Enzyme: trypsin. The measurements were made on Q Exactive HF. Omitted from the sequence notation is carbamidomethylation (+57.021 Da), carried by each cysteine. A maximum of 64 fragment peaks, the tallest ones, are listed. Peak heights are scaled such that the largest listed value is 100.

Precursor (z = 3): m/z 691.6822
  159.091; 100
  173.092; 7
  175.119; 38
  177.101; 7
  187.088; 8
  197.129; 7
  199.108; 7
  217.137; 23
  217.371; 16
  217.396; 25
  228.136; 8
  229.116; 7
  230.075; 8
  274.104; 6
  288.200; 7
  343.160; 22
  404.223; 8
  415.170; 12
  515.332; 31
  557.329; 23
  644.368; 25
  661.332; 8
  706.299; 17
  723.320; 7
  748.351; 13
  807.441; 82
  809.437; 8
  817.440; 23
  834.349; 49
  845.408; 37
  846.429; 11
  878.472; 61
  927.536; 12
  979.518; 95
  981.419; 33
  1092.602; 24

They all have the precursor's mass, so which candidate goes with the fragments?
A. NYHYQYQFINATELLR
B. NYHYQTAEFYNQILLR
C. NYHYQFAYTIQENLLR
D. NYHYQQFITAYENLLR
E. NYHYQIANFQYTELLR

D, namely NYHYQQFITAYENLLR. Number of matched b and y ions: 4 for A, 4 for B, 6 for C, 13 for D and 4 for E.

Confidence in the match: 90%
Peak labels: y(1) (175.12), y(2) (288.20), y(4) (515.33), y(5) (644.37), y(6) (807.44), y(6)++ (404.22), y(7) (878.47), y(8) (979.52), y(9) (1092.60), b(3) (415.17), b(5) (706.30), b(6) (834.35), b(7) (981.42), int TA (173.09), int NL (228.14)